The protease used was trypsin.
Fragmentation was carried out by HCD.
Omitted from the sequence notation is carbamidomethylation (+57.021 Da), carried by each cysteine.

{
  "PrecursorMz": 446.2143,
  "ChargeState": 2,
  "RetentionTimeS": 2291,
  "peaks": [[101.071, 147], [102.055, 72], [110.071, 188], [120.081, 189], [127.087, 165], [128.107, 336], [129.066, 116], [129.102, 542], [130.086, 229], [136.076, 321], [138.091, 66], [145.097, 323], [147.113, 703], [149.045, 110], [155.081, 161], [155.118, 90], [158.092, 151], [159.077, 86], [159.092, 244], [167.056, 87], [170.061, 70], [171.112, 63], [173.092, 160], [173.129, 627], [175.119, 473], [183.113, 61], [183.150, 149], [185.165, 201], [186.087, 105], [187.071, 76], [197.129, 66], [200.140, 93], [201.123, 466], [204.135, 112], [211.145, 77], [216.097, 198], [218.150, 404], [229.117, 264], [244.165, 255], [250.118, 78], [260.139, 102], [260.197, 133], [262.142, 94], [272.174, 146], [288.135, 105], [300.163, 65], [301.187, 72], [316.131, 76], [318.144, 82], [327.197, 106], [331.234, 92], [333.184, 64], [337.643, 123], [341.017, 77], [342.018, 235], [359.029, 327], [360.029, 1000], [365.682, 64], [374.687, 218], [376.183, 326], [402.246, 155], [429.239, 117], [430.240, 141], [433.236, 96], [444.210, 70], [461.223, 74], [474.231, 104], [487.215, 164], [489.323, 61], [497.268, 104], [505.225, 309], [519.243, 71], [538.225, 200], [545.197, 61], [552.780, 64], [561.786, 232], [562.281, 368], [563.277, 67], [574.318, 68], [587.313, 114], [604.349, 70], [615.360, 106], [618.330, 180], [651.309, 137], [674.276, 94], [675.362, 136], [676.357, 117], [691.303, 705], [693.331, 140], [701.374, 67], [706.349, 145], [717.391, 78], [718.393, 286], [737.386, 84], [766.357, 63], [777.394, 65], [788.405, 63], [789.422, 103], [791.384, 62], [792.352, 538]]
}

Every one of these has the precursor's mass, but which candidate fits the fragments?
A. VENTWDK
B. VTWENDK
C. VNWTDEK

B, peptide VTWENDK. Matched ions (b and y): 5 for A, 7 for B and 2 for C.

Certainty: 99%
Peaks accounted for:
102.055,imm(E)
129.102,y1-H2O
130.086,y1-NH3
147.113,y1
159.092,imm(W)
173.129,a2
183.113,b2-H2O
201.123,b2
262.142,y2
337.643,y5-NH3++
376.183,y3
487.215,y4-H2O
505.225,y4
545.197,internal WEND
674.276,y5-NH3
691.303,y5
792.352,y6